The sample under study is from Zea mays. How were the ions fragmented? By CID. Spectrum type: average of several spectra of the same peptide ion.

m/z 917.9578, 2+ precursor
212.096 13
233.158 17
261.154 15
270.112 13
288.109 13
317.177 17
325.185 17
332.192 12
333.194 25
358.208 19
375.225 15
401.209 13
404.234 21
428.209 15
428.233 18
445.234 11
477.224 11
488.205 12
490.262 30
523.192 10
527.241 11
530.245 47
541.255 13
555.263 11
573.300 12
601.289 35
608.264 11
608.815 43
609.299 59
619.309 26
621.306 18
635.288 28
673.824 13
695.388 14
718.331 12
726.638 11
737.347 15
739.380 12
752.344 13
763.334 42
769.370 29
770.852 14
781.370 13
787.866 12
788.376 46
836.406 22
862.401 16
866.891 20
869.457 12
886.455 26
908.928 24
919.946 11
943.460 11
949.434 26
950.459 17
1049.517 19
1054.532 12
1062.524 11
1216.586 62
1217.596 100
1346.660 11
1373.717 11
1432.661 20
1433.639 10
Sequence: FLAASEPAVSVQLGDHGH 99%
Elemental formula: C81H123N23O26 | Monoisotopic mass: 1833.9010 Da | Share of listed intensity explained: 38%
Matched peaks: [(233.158, "a2"), (261.154, "b2"), (288.109, "internal ASE"), (332.192, "b3"), (490.262, "b5"), (601.289, "b6-H2O"), (608.815, "y12 2+"), (619.309, "b6"), (635.288, "y6"), (752.344, "y15 2+"), (763.334, "y7"), (769.370, "b8-H2O"), (787.866, "y16 2+"), (862.401, "y8"), (886.455, "b9"), (908.928, "prec-H2O 2+"), (949.434, "y9"), (1054.532, "b11-H2O"), (1216.586, "y12"), (1432.661, "y14")]